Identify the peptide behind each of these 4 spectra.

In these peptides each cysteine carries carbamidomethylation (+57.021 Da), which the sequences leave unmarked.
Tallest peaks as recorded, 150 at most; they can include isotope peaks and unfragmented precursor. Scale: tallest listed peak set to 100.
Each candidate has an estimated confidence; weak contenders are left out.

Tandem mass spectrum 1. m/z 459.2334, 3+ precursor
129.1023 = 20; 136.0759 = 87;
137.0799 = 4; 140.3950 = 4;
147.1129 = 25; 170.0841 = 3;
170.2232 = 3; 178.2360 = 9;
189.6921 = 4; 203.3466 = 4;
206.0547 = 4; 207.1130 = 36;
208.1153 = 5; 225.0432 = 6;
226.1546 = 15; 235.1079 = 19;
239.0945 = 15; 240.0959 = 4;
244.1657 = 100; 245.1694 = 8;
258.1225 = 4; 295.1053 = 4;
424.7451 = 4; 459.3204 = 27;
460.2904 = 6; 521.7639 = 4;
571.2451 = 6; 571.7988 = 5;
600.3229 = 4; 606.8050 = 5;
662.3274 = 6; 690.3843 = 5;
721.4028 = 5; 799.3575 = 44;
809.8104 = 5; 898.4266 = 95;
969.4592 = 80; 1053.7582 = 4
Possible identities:
- YAVLDRDSPDPK (0.90)
Fragment assignments: 244.1657 = y2, 136.0759 = Y immonium, 207.1130 = a2, 147.1129 = y1, 129.1023 = y1-H2O, 235.1079 = b2, 226.1546 = y2-H2O, 245.1694 = y2 M+1, 208.1153 = a2 M+1, 521.7639 = y9^2, 137.0799 = Y immonium M+1

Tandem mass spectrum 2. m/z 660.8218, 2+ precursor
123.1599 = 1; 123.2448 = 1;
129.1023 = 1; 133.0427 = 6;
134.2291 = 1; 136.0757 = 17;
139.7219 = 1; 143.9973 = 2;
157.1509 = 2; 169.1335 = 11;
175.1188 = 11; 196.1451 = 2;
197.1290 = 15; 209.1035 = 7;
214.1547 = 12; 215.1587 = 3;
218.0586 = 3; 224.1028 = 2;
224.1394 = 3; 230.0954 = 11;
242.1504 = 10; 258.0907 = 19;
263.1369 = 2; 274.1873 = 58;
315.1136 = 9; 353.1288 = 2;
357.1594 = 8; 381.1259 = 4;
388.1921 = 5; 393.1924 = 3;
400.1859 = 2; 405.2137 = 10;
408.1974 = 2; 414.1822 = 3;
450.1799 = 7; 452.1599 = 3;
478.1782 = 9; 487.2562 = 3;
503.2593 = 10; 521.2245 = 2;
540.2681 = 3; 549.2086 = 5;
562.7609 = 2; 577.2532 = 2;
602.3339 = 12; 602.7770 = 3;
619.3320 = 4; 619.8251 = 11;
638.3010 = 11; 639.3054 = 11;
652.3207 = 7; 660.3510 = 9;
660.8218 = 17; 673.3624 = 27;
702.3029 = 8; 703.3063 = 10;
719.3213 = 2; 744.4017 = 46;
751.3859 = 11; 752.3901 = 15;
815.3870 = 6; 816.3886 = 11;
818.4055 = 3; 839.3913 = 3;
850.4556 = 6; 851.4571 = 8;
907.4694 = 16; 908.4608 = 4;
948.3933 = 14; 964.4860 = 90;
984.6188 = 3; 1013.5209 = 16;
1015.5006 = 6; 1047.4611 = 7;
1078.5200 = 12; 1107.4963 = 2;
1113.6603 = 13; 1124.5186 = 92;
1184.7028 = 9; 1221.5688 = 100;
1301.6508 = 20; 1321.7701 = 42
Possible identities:
- VPCGYAAVNDVR (0.99)
Fragment assignments: 1221.5688 = y11, 1124.5186 = y10, 964.4860 = y9, 274.1873 = y2, 744.4017 = y7, 673.3624 = y6, 258.0907 = internal PC, 136.0757 = Y immonium, 660.8218 = prec^2, 907.4694 = y8, 197.1290 = b2, 602.3339 = y5, 175.1188 = y1, 230.0954 = internal PC-CO, 169.1335 = a2, 405.2137 = internal YAAV, 242.1504 = internal AAV, 503.2593 = y4, 315.1136 = internal PCG, 478.1782 = internal PCGY, 357.1594 = b3, 1047.4611 = b10, 133.0427 = C(cam) immonium, 381.1259 = internal CGY, 414.1822 = b4, 452.1599 = internal CGYA, 218.0586 = internal CG, 602.7770 = y11-NH3^2, 562.7609 = y10^2, 1107.4963 = y10-NH3, 719.3213 = b7, 577.2532 = b5, 400.1859 = internal AVND

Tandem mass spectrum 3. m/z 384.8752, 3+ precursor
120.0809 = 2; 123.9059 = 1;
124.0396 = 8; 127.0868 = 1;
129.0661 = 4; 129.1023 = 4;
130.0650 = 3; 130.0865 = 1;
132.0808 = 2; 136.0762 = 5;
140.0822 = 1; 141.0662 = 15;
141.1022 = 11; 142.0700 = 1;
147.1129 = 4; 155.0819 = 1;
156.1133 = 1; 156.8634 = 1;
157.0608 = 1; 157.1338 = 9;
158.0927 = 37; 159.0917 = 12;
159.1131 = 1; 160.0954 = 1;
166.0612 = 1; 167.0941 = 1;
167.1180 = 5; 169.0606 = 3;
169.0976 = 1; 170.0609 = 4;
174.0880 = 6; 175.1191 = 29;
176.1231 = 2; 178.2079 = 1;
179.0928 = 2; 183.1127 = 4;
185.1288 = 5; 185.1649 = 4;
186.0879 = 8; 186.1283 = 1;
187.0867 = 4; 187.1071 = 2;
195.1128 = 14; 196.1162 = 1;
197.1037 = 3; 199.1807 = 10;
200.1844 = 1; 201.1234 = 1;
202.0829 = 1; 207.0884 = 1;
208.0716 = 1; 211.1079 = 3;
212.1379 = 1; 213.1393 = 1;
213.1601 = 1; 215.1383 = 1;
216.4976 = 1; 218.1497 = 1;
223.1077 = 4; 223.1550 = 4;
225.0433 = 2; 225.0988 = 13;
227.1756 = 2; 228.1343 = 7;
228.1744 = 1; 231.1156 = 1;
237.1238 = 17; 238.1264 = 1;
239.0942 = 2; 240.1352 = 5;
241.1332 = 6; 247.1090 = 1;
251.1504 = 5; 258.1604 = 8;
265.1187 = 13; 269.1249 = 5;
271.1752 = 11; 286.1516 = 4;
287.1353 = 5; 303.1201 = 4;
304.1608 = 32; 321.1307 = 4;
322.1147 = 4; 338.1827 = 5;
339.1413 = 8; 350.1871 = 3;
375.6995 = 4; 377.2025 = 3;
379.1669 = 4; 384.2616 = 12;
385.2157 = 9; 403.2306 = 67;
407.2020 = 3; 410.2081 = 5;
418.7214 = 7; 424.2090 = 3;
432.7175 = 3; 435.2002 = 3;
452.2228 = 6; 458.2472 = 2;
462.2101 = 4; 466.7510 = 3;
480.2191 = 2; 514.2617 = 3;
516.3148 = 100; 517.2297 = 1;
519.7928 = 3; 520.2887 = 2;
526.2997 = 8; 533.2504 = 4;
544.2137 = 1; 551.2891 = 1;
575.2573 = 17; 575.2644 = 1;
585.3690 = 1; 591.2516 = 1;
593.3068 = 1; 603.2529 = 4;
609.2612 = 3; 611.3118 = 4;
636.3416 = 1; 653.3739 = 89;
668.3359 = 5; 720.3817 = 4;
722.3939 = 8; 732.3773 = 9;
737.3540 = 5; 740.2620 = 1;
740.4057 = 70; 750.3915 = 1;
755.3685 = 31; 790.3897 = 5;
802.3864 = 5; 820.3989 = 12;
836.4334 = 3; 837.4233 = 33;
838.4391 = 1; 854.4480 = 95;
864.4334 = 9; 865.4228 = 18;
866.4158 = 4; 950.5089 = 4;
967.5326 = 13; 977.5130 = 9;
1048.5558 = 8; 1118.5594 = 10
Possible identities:
- NALNSHLVER (0.99)
Fragment assignments: 516.3148 = y4, 854.4480 = y7, 653.3739 = y5, 740.4057 = y6, 403.2306 = y3, 158.0927 = a2, 837.4233 = y7-NH3, 304.1608 = y2, 175.1191 = y1, 225.0988 = internal SH, 967.5326 = y8, 271.1752 = a3, 157.1338 = internal AL-CO, 732.3773 = b7-H2O, 722.3939 = y6-H2O, 186.0879 = b2, 339.1413 = internal NSH, 228.1343 = internal LN, 418.7214 = y7-H2O^2, 452.2228 = internal LNSH, 174.0880 = internal NS-CO, 338.1827 = internal SHL, 251.1504 = internal HL, 185.1288 = internal AL, 287.1353 = y2-NH3, 950.5089 = y8-NH3, 375.6995 = b7^2, 286.1516 = y2-H2O, 321.1307 = internal NSH-H2O, 223.1550 = internal HL-CO, 185.1649 = internal LV-CO, 169.0606 = b2-NH3, 836.4334 = y7-H2O, 197.1037 = internal SH-CO, 519.7928 = y9^2, 176.1231 = y1 M+1, 202.0829 = internal NS, 207.0884 = internal SH-H2O, 750.3915 = b7, 636.3416 = y5-NH3, 213.1601 = internal LV

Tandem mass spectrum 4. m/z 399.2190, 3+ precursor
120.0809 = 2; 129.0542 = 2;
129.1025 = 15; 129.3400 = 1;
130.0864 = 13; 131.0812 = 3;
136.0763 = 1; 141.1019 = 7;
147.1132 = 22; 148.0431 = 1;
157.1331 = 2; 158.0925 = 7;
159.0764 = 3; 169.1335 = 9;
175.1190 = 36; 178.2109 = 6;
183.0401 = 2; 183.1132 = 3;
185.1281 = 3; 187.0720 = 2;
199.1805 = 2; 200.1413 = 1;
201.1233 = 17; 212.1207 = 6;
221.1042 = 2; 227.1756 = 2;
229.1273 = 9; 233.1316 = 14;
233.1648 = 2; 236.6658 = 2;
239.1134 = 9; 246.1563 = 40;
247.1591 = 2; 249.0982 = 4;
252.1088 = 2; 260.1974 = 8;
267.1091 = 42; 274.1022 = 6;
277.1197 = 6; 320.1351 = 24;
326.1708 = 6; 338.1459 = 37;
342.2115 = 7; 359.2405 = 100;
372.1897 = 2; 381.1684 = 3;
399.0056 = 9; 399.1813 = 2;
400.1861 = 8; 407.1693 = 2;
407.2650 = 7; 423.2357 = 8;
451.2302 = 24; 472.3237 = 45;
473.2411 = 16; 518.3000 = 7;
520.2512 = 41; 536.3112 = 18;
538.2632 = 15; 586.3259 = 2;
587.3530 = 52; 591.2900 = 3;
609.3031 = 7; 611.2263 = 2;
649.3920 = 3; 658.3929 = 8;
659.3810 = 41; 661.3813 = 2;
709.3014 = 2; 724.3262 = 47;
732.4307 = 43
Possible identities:
- HEAISADILAR (0.99)
Fragment assignments: 359.2405 = y3, 587.3530 = y5, 724.3262 = b7, 472.3237 = y4, 267.1091 = b2, 520.2512 = b5-H2O, 246.1563 = y2, 338.1459 = b3, 175.1190 = y1, 451.2302 = b4, 320.1351 = b3-H2O, 201.1233 = internal IS, 538.2632 = b5, 239.1134 = a2, 229.1273 = y2-NH3, 658.3929 = y6, 423.2357 = a4, 158.0925 = y1-NH3, 342.2115 = y3-NH3, 609.3031 = b6, 274.1022 = internal SAD, 249.0982 = b2-H2O, 591.2900 = b6-H2O, 131.0812 = internal SA-CO, 183.1132 = internal IS-H2O, 159.0764 = internal SA, 185.1281 = internal AI, 187.0720 = internal AD, 247.1591 = y2 M+1, 157.1331 = internal AI-CO, 236.6658 = y4^2, 199.1805 = internal IL-CO, 227.1756 = internal IL

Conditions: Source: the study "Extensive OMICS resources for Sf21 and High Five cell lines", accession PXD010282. Species in the dataset: Spodoptera frugiperda and Trichoplusia ni. The peptides result from digestion with trypsin. Where isotope peaks gave a fragment's charge, it was converted to its singly charged m/z.